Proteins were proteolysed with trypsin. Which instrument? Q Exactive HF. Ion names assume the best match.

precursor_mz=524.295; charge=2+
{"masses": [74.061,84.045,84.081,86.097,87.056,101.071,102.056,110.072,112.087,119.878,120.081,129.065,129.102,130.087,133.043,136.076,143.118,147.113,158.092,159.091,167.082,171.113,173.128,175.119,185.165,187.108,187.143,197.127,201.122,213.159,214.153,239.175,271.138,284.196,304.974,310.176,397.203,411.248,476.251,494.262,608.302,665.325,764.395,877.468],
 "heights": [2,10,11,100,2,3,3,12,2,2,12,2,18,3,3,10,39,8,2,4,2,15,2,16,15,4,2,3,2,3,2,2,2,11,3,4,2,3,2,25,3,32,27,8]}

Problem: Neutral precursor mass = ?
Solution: 1046.575 Da, found by subtracting 1.00728 from the m/z and multiplying the difference by 2.

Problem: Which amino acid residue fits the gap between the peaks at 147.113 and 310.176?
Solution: The two peaks differ by 163.063; this matches tyrosine (Y), residue mass 163.063.

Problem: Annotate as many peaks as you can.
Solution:
* 147.113 = y1
* 310.176 = y2
* 397.203 = y3
* 494.262 = y4
* 608.302 = y5
* 665.325 = y6
* 764.395 = y7
* 171.113 = b2
* 284.196 = b3
* 129.102 = y1-H2O
* 130.087 = y1-NH3
* 476.251 = y4-H2O
* 143.118 = a2
* 185.165 = internal-IV-CO
* 213.159 = internal-IV
* 271.138 = internal-VGN
* 84.081 = K-NH3 immonium
* 86.097 = L/I immonium
* 87.056 = N immonium
* 136.076 = Y immonium

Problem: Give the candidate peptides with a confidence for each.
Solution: GIIVGNPSYK, 0.99

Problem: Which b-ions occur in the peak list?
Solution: b2 and b3.